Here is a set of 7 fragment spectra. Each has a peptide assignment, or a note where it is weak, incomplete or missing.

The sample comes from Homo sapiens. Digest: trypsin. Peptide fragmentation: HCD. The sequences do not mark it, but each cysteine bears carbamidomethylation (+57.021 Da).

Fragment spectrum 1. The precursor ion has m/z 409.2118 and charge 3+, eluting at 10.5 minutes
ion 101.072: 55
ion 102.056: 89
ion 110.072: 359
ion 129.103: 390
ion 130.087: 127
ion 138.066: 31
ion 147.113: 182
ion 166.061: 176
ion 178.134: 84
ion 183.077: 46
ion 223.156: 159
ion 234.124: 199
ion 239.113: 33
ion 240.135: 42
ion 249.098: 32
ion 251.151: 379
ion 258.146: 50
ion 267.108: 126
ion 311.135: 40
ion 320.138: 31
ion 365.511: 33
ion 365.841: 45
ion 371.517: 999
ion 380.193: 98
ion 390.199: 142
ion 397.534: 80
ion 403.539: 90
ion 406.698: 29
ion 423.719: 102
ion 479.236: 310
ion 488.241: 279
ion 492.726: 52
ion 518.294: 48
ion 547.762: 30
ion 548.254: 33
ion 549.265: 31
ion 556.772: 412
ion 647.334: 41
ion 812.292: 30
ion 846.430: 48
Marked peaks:
* 101.072 = imm. Q
* 102.056 = imm. E
* 110.072 = imm. H
* 129.103 = y1-18
* 130.087 = y1-17
* 147.113 = y1
* 223.156 = a2
* 239.113 = internal HE-28
* 249.098 = internal HE-18
* 251.151 = b2
* 258.146 = y2-18
* 267.108 = internal HE
* 371.517 = y9(3+)
* 380.193 = b3
* 390.199 = y3
* 403.539 = prec-17(3+)
* 423.719 = y7(2+)
* 479.236 = y8-18(2+)
* 488.241 = y8(2+)
* 518.294 = y4
* 547.762 = y9-18(2+)
* 548.254 = y9-17(2+)
* 556.772 = y9(2+)
* 647.334 = y5
* 846.430 = y7
Leading candidate: LHEAQEKNEK
Match confidence: almost certain, 99%
Modified residues: none
Bonds covered: 7 of 9
Organism: Homo sapiens

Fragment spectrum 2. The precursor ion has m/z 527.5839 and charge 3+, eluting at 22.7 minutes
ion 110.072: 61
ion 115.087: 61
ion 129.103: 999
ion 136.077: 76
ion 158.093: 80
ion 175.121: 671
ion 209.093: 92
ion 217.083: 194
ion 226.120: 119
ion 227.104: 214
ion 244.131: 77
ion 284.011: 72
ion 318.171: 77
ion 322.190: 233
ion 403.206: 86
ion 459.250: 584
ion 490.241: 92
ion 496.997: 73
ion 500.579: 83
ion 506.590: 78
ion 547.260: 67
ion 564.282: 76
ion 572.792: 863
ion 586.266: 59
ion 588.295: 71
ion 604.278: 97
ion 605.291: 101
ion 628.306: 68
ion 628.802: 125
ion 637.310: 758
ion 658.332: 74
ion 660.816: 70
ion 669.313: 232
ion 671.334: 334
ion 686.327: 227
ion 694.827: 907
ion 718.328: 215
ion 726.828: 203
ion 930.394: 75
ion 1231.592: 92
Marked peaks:
* 110.072 = imm. H
* 136.077 = imm. Y
* 158.093 = y1-17
* 175.121 = y1
* 226.120 = b2-18
* 227.104 = b2-17
* 244.131 = b2
* 322.190 = y2
* 459.250 = y3
* 588.295 = y4
* 637.310 = y10-64(2+)
* 669.313 = y10(2+)
* 671.334 = y5-64
* 694.827 = y11-64(2+)
* 726.828 = y11(2+)
Leading candidate: KDEGPYRM(ox)EHFR
Match confidence: almost certain, 99%
Modified residues: oxidation on M8
Bonds covered: 6 of 11
Organism: Homo sapiens

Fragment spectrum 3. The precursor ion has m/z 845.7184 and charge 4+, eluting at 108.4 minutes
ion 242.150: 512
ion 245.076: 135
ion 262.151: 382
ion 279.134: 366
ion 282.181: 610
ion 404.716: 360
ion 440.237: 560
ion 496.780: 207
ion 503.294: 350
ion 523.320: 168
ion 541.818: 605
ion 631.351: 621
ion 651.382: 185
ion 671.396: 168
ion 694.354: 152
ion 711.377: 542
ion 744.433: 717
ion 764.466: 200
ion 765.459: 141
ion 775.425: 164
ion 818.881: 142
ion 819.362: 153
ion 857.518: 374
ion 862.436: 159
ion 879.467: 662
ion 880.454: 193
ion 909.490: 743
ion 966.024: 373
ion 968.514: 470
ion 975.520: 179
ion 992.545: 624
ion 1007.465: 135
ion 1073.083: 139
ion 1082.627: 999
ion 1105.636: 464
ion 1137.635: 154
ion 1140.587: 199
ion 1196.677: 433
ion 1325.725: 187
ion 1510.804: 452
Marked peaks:
* 242.150 = internal IQ
* 262.151 = y2
* 282.181 = internal PAL
* 503.294 = y4
* 523.320 = internal PALLQ
* 541.818 = y9(2+)
* 631.351 = y5
* 651.382 = internal PALLQQ
* 694.354 = b6-17
* 711.377 = b6
* 744.433 = y6
* 857.518 = y7
* 862.436 = b8-17
* 879.467 = b8
* 975.520 = b9-17
* 992.545 = b9
* 1082.627 = y9
* 1105.636 = b10
* 1137.635 = y20(2+)
* 1196.677 = y10
* 1325.725 = y11
* 1510.804 = y13
Leading candidate: QVIQQNPALLPALLQQLGQENPQLLQQISR selected as M+1
Match confidence: about even, 55%
Other candidates: QVIQQNPALLPALLQ(deam)QLGQENPQLLQQISR (less likely, 20%); QVIQQNPALLPALLQQ(deam)LGQENPQLLQQISR (less likely, 10%)
Organism: Homo sapiens

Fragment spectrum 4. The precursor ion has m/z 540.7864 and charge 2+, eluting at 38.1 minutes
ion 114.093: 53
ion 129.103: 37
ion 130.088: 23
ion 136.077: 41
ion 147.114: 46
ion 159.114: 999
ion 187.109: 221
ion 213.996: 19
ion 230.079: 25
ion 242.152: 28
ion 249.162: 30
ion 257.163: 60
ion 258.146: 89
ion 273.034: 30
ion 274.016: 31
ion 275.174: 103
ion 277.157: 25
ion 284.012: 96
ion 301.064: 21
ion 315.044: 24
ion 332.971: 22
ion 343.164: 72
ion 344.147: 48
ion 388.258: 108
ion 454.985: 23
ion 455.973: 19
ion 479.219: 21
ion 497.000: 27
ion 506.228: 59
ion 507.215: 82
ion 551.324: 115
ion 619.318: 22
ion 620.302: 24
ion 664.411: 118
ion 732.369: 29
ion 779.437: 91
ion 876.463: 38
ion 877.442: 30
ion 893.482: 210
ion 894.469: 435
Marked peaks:
* 129.103 = y1-18
* 130.088 = y1-17
* 136.077 = imm. Y
* 147.114 = y1
* 159.114 = a2
* 187.109 = b2
* 242.152 = internal IQ
* 249.162 = internal LY-28
* 257.163 = y2-18
* 258.146 = y2-17
* 275.174 = y2
* 277.157 = internal LY
* 344.147 = internal N(deam)DL
* 388.258 = y3
* 507.215 = internal N(deam)DLY
* 551.324 = y4
* 664.411 = y5
* 779.437 = y6
* 876.463 = y7-18
* 877.442 = y7-17
* 894.469 = y7
Leading candidate: SVN(deam)DLYIQK
Match confidence: almost certain, 99%
Modified residues: deamidation on N3
Bonds covered: 7 of 8
Organism: Homo sapiens

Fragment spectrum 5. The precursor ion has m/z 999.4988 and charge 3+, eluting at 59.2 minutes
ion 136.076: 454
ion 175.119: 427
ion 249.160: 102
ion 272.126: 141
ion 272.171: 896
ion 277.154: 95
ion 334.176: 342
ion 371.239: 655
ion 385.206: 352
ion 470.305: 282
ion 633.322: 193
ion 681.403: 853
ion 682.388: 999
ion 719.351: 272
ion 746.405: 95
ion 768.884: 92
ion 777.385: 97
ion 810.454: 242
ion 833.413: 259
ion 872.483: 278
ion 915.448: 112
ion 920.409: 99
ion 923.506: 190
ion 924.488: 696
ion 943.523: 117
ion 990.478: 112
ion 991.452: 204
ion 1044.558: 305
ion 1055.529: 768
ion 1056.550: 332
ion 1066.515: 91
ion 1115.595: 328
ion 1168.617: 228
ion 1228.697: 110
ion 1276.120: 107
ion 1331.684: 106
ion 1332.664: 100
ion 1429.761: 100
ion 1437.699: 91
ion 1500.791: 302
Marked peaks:
* 136.076 = imm. Y
* 175.119 = y1
* 249.160 = internal YL-28
* 272.171 = y2
* 277.154 = internal YL
* 334.176 = b3
* 371.239 = y3
* 470.305 = y4
* 633.322 = b6
* 682.388 = y6
* 719.351 = b13(2+)
* 746.405 = b7
* 768.884 = b14(2+)
* 810.454 = y7
* 833.413 = b15(2+)
* 924.488 = y8
* 1055.529 = y9
* 1168.617 = y10
* 1331.684 = y11
* 1437.699 = b13
Leading candidate: AVYLGELPHDQDVVEYIMNQPN(deam)VVPR
Match confidence: about even, 60%
Other candidates: AVYLGELPHDQDVVEYIMNQ(deam)PNVVPR (less likely, 35%)
Localization is not certain.
Organism: Homo sapiens

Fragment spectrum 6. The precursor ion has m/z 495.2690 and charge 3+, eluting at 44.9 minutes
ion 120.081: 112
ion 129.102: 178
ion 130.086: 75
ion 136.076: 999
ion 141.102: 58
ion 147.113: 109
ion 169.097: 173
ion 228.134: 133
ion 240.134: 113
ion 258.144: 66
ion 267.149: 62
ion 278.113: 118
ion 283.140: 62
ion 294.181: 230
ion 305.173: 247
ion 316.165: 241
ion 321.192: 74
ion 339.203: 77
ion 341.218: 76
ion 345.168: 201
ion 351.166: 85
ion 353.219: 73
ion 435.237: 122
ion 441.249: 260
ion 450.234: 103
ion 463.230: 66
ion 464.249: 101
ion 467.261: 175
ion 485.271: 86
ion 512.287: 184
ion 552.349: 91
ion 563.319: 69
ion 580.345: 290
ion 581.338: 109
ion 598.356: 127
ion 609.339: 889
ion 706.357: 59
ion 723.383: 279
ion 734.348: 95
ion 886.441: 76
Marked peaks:
* 120.081 = imm. F
* 129.102 = y1-18
* 130.086 = y1-17
* 136.076 = imm. Y
* 141.102 = internal PA-28
* 147.113 = y1
* 169.097 = internal PA
* 228.134 = internal VQ
* 240.134 = b2-18
* 258.144 = b2
* 278.113 = internal YN
* 283.140 = internal NPA
* 294.181 = y2
* 305.173 = y5(2+)
* 316.165 = internal PAF
* 339.203 = b3-18
* 341.218 = internal VQI
* 441.249 = y3
* 463.230 = internal PAFF
* 467.261 = b4-18
* 485.271 = b4
* 512.287 = y4
* 580.345 = b5-18
* 598.356 = b5
* 609.339 = y5
* 706.357 = y6-17
* 723.383 = y6
* 886.441 = y7
Leading candidate: EKVQIYNPAFFK
Match confidence: almost certain, 99%
Modified residues: none
Bonds covered: 9 of 11
Organism: Homo sapiens

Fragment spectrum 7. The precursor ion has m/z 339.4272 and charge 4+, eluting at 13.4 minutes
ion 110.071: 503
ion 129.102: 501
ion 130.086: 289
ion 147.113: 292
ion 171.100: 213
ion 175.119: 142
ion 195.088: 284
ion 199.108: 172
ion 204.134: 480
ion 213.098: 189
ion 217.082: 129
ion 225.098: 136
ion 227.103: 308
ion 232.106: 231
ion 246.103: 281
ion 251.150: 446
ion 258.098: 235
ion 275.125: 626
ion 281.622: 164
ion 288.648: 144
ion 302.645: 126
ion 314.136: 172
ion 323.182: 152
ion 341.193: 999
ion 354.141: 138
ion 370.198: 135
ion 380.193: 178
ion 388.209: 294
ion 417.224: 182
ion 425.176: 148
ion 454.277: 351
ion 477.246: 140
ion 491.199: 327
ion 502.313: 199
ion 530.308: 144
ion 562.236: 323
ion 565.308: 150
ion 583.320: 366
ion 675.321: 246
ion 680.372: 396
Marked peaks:
* 110.071 = imm. H
* 129.102 = y1-18
* 130.086 = y1-17
* 147.113 = y1
* 171.100 = y3(2+)
* 195.088 = internal HG
* 199.108 = internal PE-28
* 204.134 = y2
* 217.082 = internal SE
* 225.098 = internal HS
* 227.103 = internal PE
* 251.150 = b2
* 275.125 = internal HH
* 302.645 = b5(2+)
* 323.182 = y3-18
* 341.193 = y3
* 354.141 = internal HSE
* 370.198 = b3-18
* 380.193 = internal ELH
* 388.209 = b3
* 425.176 = internal HSEA
* 454.277 = y4
* 477.246 = internal PELH
* 491.199 = internal HHSE
* 565.308 = y5-18
* 583.320 = y5
* 675.321 = b6
* 680.372 = y6
Leading candidate: LHHSEAPELHGK
Match confidence: almost certain, 99%
Modified residues: none
Bonds covered: 9 of 11
Organism: Homo sapiens